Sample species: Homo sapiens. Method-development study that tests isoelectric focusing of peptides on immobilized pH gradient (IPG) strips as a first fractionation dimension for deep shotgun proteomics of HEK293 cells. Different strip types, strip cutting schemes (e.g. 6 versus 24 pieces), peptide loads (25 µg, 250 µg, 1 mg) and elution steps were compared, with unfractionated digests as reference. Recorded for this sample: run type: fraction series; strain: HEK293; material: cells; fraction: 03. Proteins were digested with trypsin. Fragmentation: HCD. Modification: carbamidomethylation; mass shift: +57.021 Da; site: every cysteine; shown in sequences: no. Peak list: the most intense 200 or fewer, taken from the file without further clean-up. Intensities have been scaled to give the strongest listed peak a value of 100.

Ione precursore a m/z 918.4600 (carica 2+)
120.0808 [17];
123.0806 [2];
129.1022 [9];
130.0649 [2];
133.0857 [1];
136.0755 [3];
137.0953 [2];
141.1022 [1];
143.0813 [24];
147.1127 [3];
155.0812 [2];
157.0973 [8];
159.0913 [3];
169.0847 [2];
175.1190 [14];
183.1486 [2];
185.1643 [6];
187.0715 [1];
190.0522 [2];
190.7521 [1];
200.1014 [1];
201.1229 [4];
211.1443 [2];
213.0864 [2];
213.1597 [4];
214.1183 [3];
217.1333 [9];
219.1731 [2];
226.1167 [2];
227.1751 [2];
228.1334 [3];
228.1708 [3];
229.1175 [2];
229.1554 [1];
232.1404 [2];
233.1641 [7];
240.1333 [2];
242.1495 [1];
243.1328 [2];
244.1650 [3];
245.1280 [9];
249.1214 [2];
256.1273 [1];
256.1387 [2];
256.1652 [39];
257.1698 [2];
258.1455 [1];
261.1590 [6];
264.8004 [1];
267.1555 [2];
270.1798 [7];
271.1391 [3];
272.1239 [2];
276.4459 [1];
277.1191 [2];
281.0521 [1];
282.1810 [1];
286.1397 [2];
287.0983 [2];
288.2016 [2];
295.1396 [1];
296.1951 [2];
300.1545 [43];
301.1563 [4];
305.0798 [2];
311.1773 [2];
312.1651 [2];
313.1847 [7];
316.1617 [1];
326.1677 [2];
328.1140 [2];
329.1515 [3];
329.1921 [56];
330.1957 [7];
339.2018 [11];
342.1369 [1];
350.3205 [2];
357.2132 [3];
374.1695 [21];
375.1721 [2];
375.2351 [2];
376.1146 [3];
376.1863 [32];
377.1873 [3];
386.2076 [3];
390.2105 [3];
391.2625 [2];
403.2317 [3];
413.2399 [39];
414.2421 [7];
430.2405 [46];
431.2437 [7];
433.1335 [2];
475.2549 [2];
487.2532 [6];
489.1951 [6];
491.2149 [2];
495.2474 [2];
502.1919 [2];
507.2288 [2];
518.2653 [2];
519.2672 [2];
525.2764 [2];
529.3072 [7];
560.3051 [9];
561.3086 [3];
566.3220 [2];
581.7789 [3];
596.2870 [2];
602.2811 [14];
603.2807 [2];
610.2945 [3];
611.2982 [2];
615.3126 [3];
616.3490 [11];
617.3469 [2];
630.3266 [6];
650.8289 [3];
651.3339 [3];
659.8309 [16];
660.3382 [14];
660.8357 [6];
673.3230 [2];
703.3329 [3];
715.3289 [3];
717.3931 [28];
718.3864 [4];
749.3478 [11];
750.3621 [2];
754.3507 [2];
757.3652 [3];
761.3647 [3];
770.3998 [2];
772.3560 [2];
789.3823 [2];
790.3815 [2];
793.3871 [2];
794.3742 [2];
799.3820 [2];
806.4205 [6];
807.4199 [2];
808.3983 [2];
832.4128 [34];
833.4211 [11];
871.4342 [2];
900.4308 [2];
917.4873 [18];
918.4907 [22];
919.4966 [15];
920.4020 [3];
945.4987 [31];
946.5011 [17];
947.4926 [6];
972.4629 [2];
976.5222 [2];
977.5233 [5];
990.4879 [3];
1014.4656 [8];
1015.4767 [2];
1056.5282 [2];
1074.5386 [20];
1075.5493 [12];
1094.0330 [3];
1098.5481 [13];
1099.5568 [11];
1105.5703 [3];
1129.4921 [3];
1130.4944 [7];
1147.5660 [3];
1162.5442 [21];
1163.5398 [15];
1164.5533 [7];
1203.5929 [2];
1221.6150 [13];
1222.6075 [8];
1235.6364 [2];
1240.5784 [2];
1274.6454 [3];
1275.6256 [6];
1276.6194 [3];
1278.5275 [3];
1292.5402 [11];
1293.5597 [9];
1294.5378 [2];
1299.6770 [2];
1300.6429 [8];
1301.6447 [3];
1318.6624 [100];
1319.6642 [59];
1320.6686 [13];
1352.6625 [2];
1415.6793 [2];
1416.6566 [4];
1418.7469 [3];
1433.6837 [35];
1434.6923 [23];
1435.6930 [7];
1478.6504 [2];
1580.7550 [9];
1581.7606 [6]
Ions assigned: {"175.1190": "y1", "232.1404": "y2", "329.1921": "y3", "430.2405": "y4", "529.3072": "y5", "717.3931": "y7", "832.4128": "y8", "945.4987": "y9", "1074.5386": "y10", "1221.6150": "y11", "1318.6624": "y12", "659.8309": "y12(2+)", "1433.6837": "y13", "1580.7550": "y14", "143.0813": "b1", "256.1652": "b2", "403.2317": "b3", "518.2653": "b4", "615.3126": "b5", "312.1651": "y3-NH3", "1056.5282": "y10-H2O", "1203.5929": "y11-H2O", "1300.6429": "y12-H2O", "650.8289": "y12-H2O(2+)", "1415.6793": "y13-H2O", "1416.6566": "y13-NH3", "228.1708": "a2", "375.2351": "a3", "155.0812": "int(PG)", "201.1229": "int(VT)", "213.0864": "int(DP)", "217.1333": "int(PF-CO)", "229.1175": "int(LD)", "233.1641": "int(LF-CO)", "243.1328": "int(EL)", "245.1280": "int(PF)", "249.1214": "int(FE-CO)", "256.1273": "int(TPG)", "261.1590": "int(LF)", "277.1191": "int(FE)", "374.1695": "int(PFE)", "376.1863": "int(LFD)", "487.2532": "int(PFEL)", "489.1951": "int(DPFE)", "602.2811": "int(PFELD)", "703.3329": "int(PFELDT)", "120.0808": "immonium F", "257.1698": "b2+i", "330.1957": "y3+i", "375.1721": "int(PFE)+i", "377.1873": "int(LFD)+i", "431.2437": "y4+i", "603.2807": "int(PFELD)+i", "651.3339": "y12-H2O(2+)+i", "660.3382": "y12(2+)+i", "660.8357": "y12(2+)+2i", "833.4211": "y8+i", "946.5011": "y9+i", "1075.5493": "y10+i", "1301.6447": "y12-H2O+i", "1319.6642": "y12+i", "1320.6686": "y12+2i", "1434.6923": "y13+i", "1435.6930": "y13+2i", "1581.7606": "y14+i"}
Peptide: (carb)-VLFDPFELDTSVTPGR - 99%
Modifications: carbamylation on the N-terminus
Chemical formula: C83H126N20O27
Calculated mass: 1834.9101 Da
Precursor mass error: -2.5 ppm
Matched intensity: 59%
Bond coverage: 14 of 15
From protein: Periodic tryptophan protein 2 homolog (PWP2, Q15269)
Position in protein: 734-749
Species: Homo sapiens
Precursor neutral mass: 1834.905 Da
Stretches of unproven order: T10-S11